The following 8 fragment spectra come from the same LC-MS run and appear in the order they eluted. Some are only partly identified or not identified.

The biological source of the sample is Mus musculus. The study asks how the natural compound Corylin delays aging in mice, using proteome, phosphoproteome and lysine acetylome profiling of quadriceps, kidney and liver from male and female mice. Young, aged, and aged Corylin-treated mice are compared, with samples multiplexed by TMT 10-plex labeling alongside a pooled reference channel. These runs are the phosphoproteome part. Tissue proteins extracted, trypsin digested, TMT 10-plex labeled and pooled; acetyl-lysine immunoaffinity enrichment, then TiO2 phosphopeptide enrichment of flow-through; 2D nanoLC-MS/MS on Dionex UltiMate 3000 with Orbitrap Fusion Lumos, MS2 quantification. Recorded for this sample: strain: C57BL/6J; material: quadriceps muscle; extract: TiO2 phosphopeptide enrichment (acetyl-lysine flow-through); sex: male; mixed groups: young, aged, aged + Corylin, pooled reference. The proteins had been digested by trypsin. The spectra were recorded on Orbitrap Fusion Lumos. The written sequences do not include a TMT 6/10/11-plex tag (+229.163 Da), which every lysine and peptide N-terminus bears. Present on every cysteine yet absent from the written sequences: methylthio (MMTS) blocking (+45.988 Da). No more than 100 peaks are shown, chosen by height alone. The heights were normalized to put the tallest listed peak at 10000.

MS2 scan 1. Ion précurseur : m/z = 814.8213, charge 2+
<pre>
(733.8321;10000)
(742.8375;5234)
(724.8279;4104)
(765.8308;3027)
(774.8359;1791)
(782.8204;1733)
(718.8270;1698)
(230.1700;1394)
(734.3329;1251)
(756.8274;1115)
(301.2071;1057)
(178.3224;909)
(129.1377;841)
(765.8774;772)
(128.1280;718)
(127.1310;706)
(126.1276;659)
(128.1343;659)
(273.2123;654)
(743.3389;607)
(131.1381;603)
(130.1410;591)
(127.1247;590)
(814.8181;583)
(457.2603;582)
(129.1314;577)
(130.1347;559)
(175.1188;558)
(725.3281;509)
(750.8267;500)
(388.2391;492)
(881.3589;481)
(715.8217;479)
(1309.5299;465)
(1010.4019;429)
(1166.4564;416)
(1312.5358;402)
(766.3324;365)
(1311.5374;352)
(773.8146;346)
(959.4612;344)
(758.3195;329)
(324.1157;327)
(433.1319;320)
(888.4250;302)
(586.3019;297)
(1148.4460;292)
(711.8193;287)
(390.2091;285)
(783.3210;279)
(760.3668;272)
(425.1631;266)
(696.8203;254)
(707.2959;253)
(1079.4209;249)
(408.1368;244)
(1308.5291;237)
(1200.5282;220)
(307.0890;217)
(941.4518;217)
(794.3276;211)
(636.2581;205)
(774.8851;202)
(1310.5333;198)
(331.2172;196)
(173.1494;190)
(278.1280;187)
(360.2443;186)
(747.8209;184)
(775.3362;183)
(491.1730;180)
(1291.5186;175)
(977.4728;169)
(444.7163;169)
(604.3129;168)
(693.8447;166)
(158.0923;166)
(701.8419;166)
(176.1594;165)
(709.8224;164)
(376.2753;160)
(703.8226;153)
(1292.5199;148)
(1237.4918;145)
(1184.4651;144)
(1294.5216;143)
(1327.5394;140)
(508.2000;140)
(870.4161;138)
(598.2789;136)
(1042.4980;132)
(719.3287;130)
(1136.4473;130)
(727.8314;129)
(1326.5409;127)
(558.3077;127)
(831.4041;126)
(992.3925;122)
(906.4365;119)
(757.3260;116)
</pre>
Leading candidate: ASSQ[+0.9840]S[+79.9663]SAGAM[+15.9949]TCR (prob. 50%)
Assignments: 765.8308 is prec-98^2, 782.8204 is prec-64^2, 230.1700 is tag ion, 301.2071 is b1, 129.1377 is reporter ion, 128.1280 is reporter ion, 127.1310 is reporter ion, 126.1276 is reporter ion, 128.1343 is reporter ion, 273.2123 is a1, 131.1381 is reporter ion, 130.1410 is reporter ion, 127.1247 is reporter ion, 814.8181 is prec^2, 457.2603 is b3-18, 129.1314 is reporter ion, 130.1347 is reporter ion, 175.1188 is y1, 388.2391 is b2, 766.3324 is prec-98^2 isotope, 959.4612 is b9-98, 324.1157 is y2, 888.4250 is b8-98, 586.3019 is b4-18, 783.3210 is prec-64^2 isotope, 760.3668 is b6-98, 425.1631 is y3, 707.2959 is y7-64, 408.1368 is y3-17, 307.0890 is y2-17, 794.3276 is y8-64, 636.2581 is y6-64, 360.2443 is a2, 604.3129 is b4, 158.0923 is y1-17, 508.2000 is y4-64, 831.4041 is b7-98

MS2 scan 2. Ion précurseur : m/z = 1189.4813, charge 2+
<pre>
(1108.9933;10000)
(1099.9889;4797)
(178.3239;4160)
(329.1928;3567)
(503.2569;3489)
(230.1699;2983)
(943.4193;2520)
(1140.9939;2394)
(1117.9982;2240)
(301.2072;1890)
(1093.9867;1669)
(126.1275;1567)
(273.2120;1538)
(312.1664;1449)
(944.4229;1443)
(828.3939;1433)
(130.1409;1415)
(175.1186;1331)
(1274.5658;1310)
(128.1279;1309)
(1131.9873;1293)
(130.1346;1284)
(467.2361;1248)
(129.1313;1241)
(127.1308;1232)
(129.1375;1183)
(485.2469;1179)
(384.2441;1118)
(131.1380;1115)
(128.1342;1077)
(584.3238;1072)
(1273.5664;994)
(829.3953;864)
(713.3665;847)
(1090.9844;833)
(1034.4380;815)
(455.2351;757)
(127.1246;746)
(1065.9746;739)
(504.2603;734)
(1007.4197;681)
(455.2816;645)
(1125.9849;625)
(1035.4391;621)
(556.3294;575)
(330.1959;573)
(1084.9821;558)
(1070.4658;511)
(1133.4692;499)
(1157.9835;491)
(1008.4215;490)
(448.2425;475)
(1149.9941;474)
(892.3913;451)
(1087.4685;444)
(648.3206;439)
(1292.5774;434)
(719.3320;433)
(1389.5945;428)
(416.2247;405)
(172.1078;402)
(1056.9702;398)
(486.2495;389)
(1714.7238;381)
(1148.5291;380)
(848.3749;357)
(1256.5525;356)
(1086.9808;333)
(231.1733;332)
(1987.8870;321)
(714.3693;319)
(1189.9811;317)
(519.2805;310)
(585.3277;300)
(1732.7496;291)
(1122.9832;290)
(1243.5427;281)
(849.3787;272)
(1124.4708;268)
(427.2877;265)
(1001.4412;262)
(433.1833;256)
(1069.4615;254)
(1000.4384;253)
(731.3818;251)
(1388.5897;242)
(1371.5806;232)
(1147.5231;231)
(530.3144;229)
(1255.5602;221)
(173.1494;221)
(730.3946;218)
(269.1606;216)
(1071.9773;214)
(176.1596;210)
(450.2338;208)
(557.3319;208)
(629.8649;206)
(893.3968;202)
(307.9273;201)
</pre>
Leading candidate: AM[+15.9949]AEEDN[+0.9840]GS[+79.9663]IGEETDSSPGR (prob. 90%)
Assignments: 329.1928 is y3, 503.2569 is y5, 230.1699 is tag ion, 943.4193 is b7-64, 301.2072 is b1, 126.1275 is reporter ion, 273.2120 is a1, 312.1664 is y3-17, 944.4229 is b7-64 isotope, 828.3939 is b6-64, 130.1409 is reporter ion, 175.1186 is y1, 1274.5658 is y13-98 isotope, 128.1279 is reporter ion, 130.1346 is reporter ion, 129.1313 is reporter ion, 127.1308 is reporter ion, 129.1375 is reporter ion, 485.2469 is y5-18, 384.2441 is b2-64, 131.1380 is reporter ion, 128.1342 is reporter ion, 584.3238 is b4-64, 1273.5664 is y13-98, 829.3953 is b6-64 isotope, 713.3665 is b5-64, 1034.4380 is y10, 127.1246 is reporter ion, 504.2603 is y5 isotope, 1007.4197 is b7, 455.2816 is b3-64, 1035.4391 is y10 isotope, 330.1959 is y3 isotope, 1133.4692 is b9-98, 1008.4215 is b7 isotope, 448.2425 is b2, 892.3913 is b6, 648.3206 is b4, 719.3320 is y7, 416.2247 is y4, 486.2495 is y5-18 isotope, 848.3749 is y8, 231.1733 is tag ion isotope, 714.3693 is b5-64 isotope, 519.2805 is b3, 585.3277 is b4-64 isotope, 849.3787 is y8 isotope, 1001.4412 is b8-64 isotope, 1000.4384 is b8-64, 1388.5897 is y14-98, 1147.5231 is y11, 893.3968 is b6 isotope

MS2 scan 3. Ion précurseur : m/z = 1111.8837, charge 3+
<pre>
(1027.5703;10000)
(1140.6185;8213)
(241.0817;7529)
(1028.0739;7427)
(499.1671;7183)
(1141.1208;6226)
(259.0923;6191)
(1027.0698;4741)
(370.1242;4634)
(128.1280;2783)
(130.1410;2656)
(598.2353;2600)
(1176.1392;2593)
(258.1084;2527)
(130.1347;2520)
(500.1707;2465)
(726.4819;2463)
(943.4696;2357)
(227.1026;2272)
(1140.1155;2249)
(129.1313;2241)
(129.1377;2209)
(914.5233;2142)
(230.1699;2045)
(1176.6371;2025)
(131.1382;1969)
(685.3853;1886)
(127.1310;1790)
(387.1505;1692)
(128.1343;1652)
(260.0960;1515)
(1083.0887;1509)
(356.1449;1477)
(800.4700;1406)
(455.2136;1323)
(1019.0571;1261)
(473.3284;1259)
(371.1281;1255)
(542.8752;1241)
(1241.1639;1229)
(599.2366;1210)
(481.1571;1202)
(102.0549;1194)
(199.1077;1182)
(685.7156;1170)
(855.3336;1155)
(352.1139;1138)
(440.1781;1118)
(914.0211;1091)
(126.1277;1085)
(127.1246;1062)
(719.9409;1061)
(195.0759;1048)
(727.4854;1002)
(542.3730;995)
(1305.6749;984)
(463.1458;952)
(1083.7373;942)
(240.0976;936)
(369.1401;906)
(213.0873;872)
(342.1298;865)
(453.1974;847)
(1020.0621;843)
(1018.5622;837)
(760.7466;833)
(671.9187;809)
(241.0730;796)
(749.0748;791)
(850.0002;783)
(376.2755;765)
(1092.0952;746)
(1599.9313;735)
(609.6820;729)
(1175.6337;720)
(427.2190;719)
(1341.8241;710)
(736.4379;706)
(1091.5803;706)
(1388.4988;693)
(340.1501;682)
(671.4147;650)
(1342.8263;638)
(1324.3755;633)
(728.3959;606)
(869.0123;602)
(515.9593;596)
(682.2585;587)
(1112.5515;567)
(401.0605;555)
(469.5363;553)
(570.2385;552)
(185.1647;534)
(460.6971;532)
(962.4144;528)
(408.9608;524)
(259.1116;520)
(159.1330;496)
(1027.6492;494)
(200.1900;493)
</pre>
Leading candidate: SDEETEQVEEEAQEEEEKPRPK selected as M+1 (prob. 30%) or SDEETEQVEEEAQ[+0.9840]EEEEKPRPK (prob. 25%) or SDEETEQ[+0.9840]VEEEAQEEEEKPRPK (prob. 15%)
Either deamidation, or the instrument picked a heavier isotope.
Assignments (top candidate): 128.1280 is reporter ion, 130.1410 is reporter ion, 130.1347 is reporter ion, 726.4819 is y4, 129.1313 is reporter ion, 129.1377 is reporter ion, 230.1699 is tag ion, 131.1382 is reporter ion, 127.1310 is reporter ion, 128.1343 is reporter ion, 473.3284 is y2, 542.8752 is y5^2 isotope, 102.0549 is imm. E, 126.1277 is reporter ion, 127.1246 is reporter ion, 727.4854 is y4 isotope, 542.3730 is y5^2, 1083.7373 is y5, 671.9187 is y7^2 isotope, 376.2755 is y1, 1341.8241 is y7, 671.4147 is y7^2, 1342.8263 is y7 isotope

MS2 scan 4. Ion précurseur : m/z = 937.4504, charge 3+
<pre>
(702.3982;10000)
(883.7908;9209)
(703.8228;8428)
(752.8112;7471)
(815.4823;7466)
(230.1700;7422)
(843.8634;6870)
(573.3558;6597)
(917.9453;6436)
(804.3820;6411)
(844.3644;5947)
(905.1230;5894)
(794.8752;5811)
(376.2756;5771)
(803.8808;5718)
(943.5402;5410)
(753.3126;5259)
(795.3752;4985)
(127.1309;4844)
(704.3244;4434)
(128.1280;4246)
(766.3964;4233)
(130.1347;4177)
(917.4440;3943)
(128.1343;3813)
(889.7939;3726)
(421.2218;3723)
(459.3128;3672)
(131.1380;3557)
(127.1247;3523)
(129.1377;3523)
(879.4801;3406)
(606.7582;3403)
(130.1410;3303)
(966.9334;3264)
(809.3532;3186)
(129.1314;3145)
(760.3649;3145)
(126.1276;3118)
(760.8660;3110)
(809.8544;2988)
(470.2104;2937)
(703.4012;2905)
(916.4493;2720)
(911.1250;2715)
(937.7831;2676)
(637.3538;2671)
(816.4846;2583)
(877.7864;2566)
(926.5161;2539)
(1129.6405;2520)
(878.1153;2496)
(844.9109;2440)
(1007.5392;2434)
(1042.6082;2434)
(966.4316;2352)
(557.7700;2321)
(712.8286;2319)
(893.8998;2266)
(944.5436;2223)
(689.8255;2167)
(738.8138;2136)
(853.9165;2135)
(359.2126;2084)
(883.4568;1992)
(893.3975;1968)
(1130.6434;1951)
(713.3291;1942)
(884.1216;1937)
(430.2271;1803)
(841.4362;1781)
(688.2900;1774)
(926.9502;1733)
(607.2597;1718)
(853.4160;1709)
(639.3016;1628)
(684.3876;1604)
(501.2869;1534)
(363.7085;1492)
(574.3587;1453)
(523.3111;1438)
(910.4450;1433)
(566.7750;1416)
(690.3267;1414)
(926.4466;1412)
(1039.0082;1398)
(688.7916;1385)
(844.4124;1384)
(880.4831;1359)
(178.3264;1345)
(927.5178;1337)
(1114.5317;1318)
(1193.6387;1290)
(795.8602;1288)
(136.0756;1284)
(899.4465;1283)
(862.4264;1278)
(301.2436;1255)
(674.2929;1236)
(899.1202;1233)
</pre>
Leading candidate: Q[+0.9840]AARSDS[+79.9663]GEYELSVQIENM[+15.9949]K (prob. 90%)
Assignments: 702.3982 is y4-64, 703.8228 is b11-98^2, 752.8112 is b11^2, 815.4823 is y5-64, 230.1700 is tag ion, 843.8634 is b13-18^2, 573.3558 is y3-64, 917.9453 is b15-98^2 isotope, 804.3820 is b13-98^2 isotope, 844.3644 is b13-18^2 isotope, 376.2756 is y1, 803.8808 is b13-98^2, 943.5402 is y6-64, 753.3126 is b11^2 isotope, 127.1309 is reporter ion, 704.3244 is b11-98^2 isotope, 128.1280 is reporter ion, 766.3964 is y4, 130.1347 is reporter ion, 917.4440 is b15-98^2, 128.1343 is reporter ion, 421.2218 is b6-18^2, 459.3128 is y2-64, 131.1380 is reporter ion, 127.1247 is reporter ion, 129.1377 is reporter ion, 879.4801 is y5, 606.7582 is b9^2, 130.1410 is reporter ion, 966.9334 is b15^2 isotope, 809.3532 is b12^2, 129.1314 is reporter ion, 760.3649 is b12-98^2, 126.1276 is reporter ion, 760.8660 is b12-98^2 isotope, 809.8544 is b12^2 isotope, 703.4012 is y4-64 isotope, 637.3538 is y3, 816.4846 is y5-64 isotope, 1129.6405 is y8-64, 1007.5392 is y6, 1042.6082 is y7-64, 966.4316 is b15^2, 557.7700 is b9-98^2, 893.8998 is b14-18^2 isotope, 944.5436 is y6-64 isotope, 853.9165 is b14-98^2 isotope, 359.2126 is b1, 893.3975 is b14-18^2, 1130.6434 is y8-64 isotope, 430.2271 is b6^2, 841.4362 is b6-18, 688.2900 is b10^2, 607.2597 is b9^2 isotope, 853.4160 is b14-98^2, 639.3016 is b10-98^2, 501.2869 is b3, 363.7085 is b5-18^2, 574.3587 is y3-64 isotope, 523.3111 is y2, 688.7916 is b10^2 isotope, 880.4831 is y5 isotope, 1114.5317 is b9-98, 1193.6387 is y8, 136.0756 is imm. Y

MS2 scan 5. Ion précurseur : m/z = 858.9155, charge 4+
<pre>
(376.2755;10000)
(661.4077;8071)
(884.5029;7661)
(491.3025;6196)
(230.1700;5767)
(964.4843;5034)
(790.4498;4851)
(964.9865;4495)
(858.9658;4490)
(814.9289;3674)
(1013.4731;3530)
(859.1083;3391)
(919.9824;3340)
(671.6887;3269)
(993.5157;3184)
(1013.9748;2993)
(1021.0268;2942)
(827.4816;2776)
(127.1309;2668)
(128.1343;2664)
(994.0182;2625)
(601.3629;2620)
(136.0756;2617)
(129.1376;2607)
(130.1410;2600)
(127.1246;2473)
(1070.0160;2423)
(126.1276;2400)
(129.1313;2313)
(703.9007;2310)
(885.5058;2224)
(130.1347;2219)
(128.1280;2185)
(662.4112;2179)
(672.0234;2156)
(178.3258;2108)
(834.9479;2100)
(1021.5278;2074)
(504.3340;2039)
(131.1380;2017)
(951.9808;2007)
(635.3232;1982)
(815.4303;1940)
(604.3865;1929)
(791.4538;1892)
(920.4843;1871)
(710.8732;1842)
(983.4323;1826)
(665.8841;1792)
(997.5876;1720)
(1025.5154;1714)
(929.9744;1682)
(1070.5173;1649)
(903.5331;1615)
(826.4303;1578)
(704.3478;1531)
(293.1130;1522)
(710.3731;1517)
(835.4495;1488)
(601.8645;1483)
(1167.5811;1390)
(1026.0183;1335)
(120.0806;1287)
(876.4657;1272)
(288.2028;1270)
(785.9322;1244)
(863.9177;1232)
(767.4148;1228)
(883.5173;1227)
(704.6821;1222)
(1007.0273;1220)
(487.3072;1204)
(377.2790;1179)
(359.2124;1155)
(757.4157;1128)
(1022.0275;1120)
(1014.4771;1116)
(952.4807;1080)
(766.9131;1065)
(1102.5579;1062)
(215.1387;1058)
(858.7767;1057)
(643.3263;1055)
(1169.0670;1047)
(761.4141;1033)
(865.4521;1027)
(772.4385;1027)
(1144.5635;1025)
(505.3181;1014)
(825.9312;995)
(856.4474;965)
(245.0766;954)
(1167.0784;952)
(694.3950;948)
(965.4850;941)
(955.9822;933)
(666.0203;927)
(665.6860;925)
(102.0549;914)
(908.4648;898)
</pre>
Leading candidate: EGKLSLDEGGS[+79.9663]DTES[+79.9663]LYEIEGLN[+0.9840]K selected as M+1 (prob. 90%)
Assignments: 376.2755 is y1, 661.4077 is y4, 491.3025 is y2, 230.1700 is tag ion, 790.4498 is y5, 814.9289 is b12-98^2, 1013.4731 is b15-98^2, 1013.9748 is b15-98^2 isotope, 127.1309 is reporter ion, 128.1343 is reporter ion, 601.3629 is b7^2, 136.0756 is imm. Y, 129.1376 is reporter ion, 130.1410 is reporter ion, 127.1246 is reporter ion, 1070.0160 is b16-98^2, 126.1276 is reporter ion, 129.1313 is reporter ion, 130.1347 is reporter ion, 128.1280 is reporter ion, 662.4112 is y4 isotope, 131.1380 is reporter ion, 815.4303 is b12-98^2 isotope, 604.3865 is y3, 791.4538 is y5 isotope, 665.8841 is b8^2, 929.9744 is b14-98^2, 1070.5173 is b16-98^2 isotope, 903.5331 is y6, 601.8645 is b7^2 isotope, 863.9177 is b12^2, 487.3072 is b5^2, 377.2790 is y1 isotope, 359.2124 is b1, 757.4157 is b11-98^2, 1014.4771 is b15-98^2 2nd isotope, 865.4521 is b13-98^2, 772.4385 is y5-18, 694.3950 is b9^2, 102.0549 is imm. E

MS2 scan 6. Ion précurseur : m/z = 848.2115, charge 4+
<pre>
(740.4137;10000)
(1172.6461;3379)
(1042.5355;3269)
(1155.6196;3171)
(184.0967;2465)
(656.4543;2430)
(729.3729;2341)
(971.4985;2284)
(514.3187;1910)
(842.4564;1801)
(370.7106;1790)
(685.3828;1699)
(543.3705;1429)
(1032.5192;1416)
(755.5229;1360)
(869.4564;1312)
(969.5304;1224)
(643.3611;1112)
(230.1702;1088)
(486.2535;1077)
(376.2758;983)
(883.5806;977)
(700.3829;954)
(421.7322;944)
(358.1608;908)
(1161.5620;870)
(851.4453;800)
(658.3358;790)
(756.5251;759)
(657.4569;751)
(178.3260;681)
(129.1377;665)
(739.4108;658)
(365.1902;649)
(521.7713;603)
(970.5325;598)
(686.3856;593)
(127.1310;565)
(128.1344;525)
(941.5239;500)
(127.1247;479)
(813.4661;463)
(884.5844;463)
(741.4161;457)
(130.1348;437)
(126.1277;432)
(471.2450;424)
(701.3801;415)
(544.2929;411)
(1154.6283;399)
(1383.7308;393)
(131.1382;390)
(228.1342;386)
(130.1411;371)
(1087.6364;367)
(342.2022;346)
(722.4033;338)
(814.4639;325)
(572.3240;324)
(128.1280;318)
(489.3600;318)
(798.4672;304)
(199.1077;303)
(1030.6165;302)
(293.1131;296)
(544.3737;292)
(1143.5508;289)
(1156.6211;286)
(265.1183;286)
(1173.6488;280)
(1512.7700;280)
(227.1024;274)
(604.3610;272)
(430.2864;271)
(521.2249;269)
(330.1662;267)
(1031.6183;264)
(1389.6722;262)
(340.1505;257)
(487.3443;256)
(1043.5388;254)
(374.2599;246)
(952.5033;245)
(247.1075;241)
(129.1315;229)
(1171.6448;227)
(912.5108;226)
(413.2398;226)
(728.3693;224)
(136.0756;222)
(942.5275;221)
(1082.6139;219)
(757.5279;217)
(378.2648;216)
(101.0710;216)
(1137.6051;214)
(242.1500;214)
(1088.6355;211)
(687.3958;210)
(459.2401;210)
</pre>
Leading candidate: SLLIVQM[+15.9949]GPQEENLMIQSIGNIMNNK selected as M+1 (prob. 80%) or SLLIVQM[+15.9949]GPQEENLMIQSIGN[+0.9840]IMNNK (prob. 5%)
Either deamidation, or the instrument picked a heavier isotope.
Assignments (top candidate): 656.4543 is b4, 543.3705 is b3, 755.5229 is b5, 230.1702 is tag ion, 376.2758 is y1, 883.5806 is b6, 756.5251 is b5 isotope, 657.4569 is b4 isotope, 129.1377 is reporter ion, 127.1310 is reporter ion, 128.1344 is reporter ion, 127.1247 is reporter ion, 884.5844 is b6 isotope, 130.1348 is reporter ion, 126.1277 is reporter ion, 131.1382 is reporter ion, 130.1411 is reporter ion, 1087.6364 is b8, 128.1280 is reporter ion, 1030.6165 is b7, 544.3737 is b3 isotope, 604.3610 is y3, 430.2864 is b2, 1031.6183 is b7 isotope, 129.1315 is reporter ion, 757.5279 is b5 2nd isotope, 101.0710 is imm. Q, 1088.6355 is b8 isotope

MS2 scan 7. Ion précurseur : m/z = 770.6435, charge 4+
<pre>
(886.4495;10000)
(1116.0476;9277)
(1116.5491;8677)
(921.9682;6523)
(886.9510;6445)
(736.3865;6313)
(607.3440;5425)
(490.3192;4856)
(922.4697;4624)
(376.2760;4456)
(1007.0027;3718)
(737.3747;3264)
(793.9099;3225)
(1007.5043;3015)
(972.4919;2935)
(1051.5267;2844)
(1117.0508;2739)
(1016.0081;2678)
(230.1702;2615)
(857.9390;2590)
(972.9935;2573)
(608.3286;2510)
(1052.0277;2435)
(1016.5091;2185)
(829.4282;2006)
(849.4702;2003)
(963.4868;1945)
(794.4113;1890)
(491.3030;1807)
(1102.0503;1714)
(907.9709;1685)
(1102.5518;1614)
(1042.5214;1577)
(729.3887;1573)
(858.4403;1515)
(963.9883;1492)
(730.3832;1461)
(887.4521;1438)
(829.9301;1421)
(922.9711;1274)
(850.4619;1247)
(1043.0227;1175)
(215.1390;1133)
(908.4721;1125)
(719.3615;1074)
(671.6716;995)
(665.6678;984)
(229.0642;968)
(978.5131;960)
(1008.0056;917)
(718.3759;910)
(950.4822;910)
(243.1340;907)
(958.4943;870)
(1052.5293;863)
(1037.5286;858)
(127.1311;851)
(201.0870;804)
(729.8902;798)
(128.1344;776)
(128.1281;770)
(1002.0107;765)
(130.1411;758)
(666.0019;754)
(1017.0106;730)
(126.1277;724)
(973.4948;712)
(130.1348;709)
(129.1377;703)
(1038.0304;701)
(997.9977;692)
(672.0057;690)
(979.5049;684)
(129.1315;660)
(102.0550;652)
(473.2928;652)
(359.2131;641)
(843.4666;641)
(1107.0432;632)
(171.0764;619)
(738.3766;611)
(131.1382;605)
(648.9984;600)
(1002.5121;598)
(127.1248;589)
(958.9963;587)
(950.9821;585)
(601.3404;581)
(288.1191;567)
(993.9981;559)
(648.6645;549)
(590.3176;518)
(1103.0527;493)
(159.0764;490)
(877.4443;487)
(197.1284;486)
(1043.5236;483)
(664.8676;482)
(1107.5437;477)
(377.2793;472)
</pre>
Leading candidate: ELEEISERLEEAGGATSAQ[+0.9840]VEMNK (prob. 95%)
Assignments: 886.4495 is b14^2, 1116.0476 is b19^2, 1116.5491 is b19^2 isotope, 921.9682 is b15^2, 886.9510 is b14^2 isotope, 490.3192 is y2, 922.4697 is b15^2 isotope, 376.2760 is y1, 1007.0027 is b17-18^2, 793.9099 is b11^2, 1007.5043 is b17-18^2 isotope, 972.4919 is b16^2, 1051.5267 is b18^2, 1117.0508 is b19^2 2nd isotope, 1016.0081 is b17^2, 230.1702 is tag ion, 857.9390 is b13^2, 972.9935 is b16^2 isotope, 608.3286 is b8^2, 1052.0277 is b18^2 isotope, 1016.5091 is b17^2 isotope, 829.4282 is b12^2, 849.4702 is y5, 963.4868 is b16-18^2, 794.4113 is b11^2 isotope, 1042.5214 is b18-18^2, 729.3887 is b10^2, 858.4403 is b13^2 isotope, 963.9883 is b16-18^2 isotope, 730.3832 is b4, 887.4521 is b14^2 2nd isotope, 829.9301 is b12^2 isotope, 922.9711 is b15^2 2nd isotope, 1043.0227 is b18-18^2 isotope, 215.1390 is int LE-28, 978.5131 is y6, 1008.0056 is b17-18^2 2nd isotope, 243.1340 is int LE, 1052.5293 is b18^2 2nd isotope, 127.1311 is reporter ion, 201.0870 is int EA, 729.8902 is b10^2 isotope, 128.1344 is reporter ion, 128.1281 is reporter ion, 1002.0107 is y17-18^2, 130.1411 is reporter ion, 1017.0106 is b17^2 2nd isotope, 126.1277 is reporter ion, 973.4948 is b16^2 2nd isotope, 130.1348 is reporter ion, 129.1377 is reporter ion, 129.1315 is reporter ion, 102.0550 is imm. E, 473.2928 is y2-17, 359.2131 is b1, 843.4666 is b5, 1107.0432 is b19-18^2, 131.1382 is reporter ion, 1002.5121 is y17-18^2 isotope, 127.1248 is reporter ion, 601.3404 is b3, 288.1191 is int SAQ[+0.9840], 159.0764 is int SA, 877.4443 is b14-18^2, 1043.5236 is b18-18^2 2nd isotope, 664.8676 is b9^2, 1107.5437 is b19-18^2 isotope, 377.2793 is y1 isotope

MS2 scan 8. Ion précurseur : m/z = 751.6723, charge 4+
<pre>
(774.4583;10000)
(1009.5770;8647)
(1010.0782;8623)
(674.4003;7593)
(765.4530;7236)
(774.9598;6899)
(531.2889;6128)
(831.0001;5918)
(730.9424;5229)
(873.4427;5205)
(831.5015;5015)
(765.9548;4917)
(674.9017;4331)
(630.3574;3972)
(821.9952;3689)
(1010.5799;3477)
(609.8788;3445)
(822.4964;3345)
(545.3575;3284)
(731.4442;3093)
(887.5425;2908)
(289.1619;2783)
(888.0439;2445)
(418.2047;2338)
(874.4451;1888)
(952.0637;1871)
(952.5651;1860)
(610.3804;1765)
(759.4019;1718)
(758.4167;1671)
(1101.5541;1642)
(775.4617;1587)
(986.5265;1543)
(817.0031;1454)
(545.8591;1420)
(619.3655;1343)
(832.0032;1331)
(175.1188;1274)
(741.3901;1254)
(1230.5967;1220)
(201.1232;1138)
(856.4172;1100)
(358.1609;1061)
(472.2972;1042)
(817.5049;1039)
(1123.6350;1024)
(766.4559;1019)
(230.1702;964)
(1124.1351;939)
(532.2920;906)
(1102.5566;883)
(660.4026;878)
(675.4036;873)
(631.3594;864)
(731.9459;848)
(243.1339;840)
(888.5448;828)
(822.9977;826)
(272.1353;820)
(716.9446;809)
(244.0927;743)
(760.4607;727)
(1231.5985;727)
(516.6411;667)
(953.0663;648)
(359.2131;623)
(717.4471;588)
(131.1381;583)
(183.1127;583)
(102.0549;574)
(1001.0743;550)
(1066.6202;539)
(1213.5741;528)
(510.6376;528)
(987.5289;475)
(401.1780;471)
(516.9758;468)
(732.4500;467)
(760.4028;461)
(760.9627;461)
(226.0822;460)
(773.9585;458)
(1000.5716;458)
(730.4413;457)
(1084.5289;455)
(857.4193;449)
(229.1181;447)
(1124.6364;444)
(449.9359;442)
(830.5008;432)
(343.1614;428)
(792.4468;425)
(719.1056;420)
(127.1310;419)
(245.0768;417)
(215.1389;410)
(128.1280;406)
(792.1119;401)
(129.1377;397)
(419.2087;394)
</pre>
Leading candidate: ELFLKEEISLLEDLNQ[+0.9840]VIENR (prob. 50%) or ELFLKEEISLLEDLN[+0.9840]QVIENR (prob. 45%)
The doubt is over which residue is modified.
Assignments (top candidate): 774.4583 is b9^2, 1009.5770 is b13^2, 1010.0782 is b13^2 isotope, 674.4003 is b7^2, 765.4530 is b9-18^2, 774.9598 is b9^2 isotope, 531.2889 is y4, 831.0001 is b10^2, 730.9424 is b8^2, 873.4427 is y7, 831.5015 is b10^2 isotope, 765.9548 is b9-18^2 isotope, 674.9017 is b7^2 isotope, 630.3574 is y5, 821.9952 is b10-18^2, 1010.5799 is b13^2 2nd isotope, 609.8788 is b6^2, 822.4964 is b10-18^2 isotope, 545.3575 is b5^2, 731.4442 is b8^2 isotope, 887.5425 is b11^2, 289.1619 is y2, 888.0439 is b11^2 isotope, 418.2047 is y3, 874.4451 is y7 isotope, 952.0637 is b12^2, 952.5651 is b12^2 isotope, 610.3804 is b6^2 isotope, 759.4019 is y6, 1101.5541 is y9, 775.4617 is b9^2 2nd isotope, 986.5265 is y8, 545.8591 is b5^2 isotope, 619.3655 is b3, 832.0032 is b10^2 2nd isotope, 175.1188 is y1, 741.3901 is y6-18, 1230.5967 is y10, 201.1232 is int IS, 856.4172 is y7-17, 358.1609 is int LED, 472.2972 is b2, 766.4559 is b9-18^2 2nd isotope, 230.1702 is tag ion, 532.2920 is y4 isotope, 1102.5566 is y9 isotope, 675.4036 is b7^2 2nd isotope, 631.3594 is y5 isotope, 731.9459 is b8^2 2nd isotope, 243.1339 is int EI, 888.5448 is b11^2 2nd isotope, 822.9977 is b10-18^2 2nd isotope, 272.1353 is y2-17, 244.0927 is int NQ[+0.9840], 1231.5985 is y10 isotope, 953.0663 is b12^2 2nd isotope, 359.2131 is b1, 131.1381 is reporter ion, 183.1127 is int IS-18, 102.0549 is imm. E, 1001.0743 is b13-18^2 isotope, 1213.5741 is y10-17, 987.5289 is y8 isotope, 401.1780 is y3-17, 732.4500 is b8^2 3rd isotope, 760.4028 is y6 isotope, 1000.5716 is b13-18^2, 1084.5289 is y9-17, 857.4193 is y7-17 isotope, 229.1181 is int DL, 343.1614 is int DLN, 127.1310 is reporter ion, 245.0768 is int ED, 215.1389 is int EI-28, 128.1280 is reporter ion, 129.1377 is reporter ion, 419.2087 is y3 isotope